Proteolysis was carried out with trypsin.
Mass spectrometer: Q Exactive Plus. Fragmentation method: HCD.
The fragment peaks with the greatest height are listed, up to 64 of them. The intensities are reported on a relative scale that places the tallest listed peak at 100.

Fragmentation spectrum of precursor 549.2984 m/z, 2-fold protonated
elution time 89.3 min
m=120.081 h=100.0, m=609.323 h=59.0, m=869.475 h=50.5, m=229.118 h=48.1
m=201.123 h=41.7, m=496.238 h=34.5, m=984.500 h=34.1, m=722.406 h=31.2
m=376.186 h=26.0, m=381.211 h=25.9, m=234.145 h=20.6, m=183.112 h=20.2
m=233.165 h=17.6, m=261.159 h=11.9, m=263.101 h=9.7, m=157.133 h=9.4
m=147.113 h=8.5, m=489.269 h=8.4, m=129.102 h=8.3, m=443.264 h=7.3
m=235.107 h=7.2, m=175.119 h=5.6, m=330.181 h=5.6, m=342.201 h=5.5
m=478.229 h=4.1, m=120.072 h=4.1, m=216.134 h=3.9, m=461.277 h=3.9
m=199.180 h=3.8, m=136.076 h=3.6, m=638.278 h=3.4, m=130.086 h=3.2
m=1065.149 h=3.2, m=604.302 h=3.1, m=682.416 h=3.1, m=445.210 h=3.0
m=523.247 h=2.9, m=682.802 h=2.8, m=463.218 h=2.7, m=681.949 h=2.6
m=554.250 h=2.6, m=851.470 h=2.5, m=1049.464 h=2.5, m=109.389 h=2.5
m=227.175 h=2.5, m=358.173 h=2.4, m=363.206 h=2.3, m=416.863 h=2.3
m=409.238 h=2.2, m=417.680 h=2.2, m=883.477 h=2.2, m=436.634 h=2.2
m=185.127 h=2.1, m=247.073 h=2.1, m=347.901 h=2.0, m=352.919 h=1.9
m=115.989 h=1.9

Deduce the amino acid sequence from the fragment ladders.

In neutral form, the 2+ precursor at m/z 549.2984 has a mass of 1096.582 Da.

Series: y; read from: C-terminus; start: water plus a proton (19.018):
y1 147.113: +128.095 = K
y2 234.145: +87.032 = S
y3 381.211: +147.066 = F
y4 496.238: +115.027 = D
y5 609.323: +113.085 = L/I
y6 722.406: +113.083 = L/I
y7 869.475: +147.069 = F
y8 984.500: +115.025 = D
From the final y ion to the whole peptide (MH+): 113.09 = L/I

We read the b series from the N-terminus, starting from a proton (1.007):
b2 229.118: +228.111 = a gap, perhaps D + L/I, or E + V, or M + P
b3 376.186: +147.068 = F
b4 489.269: +113.083 = L/I

With a calculated mass of 1096.580 Da, LDFLIDFSK is the matched peptide. The ladders do not distinguish L from I.

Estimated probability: 99%
What each peak is: 120.08: imm F; 129.10: y(1)-H2O; 130.09: y(1)-NH3; 147.11: y(1); 199.18: internal LI-CO; 201.12: a(2); 216.13: y(2)-H2O; 227.18: internal LI; 229.12: b(2); 233.17: internal FL-CO; 234.15: y(2); 235.11: internal FS; 261.16: internal FL; 263.10: internal DF; 342.20: internal LID; 358.17: b(3)-H2O; 363.21: y(3)-H2O; 376.19: b(3); 381.21: y(3); 461.28: a(4); 463.22: internal IDFS; 478.23: y(4)-H2O; 489.27: b(4); 496.24: y(4); 609.32: y(5); 722.41: y(6); 851.47: y(7)-H2O; 869.48: y(7); 984.50: y(8)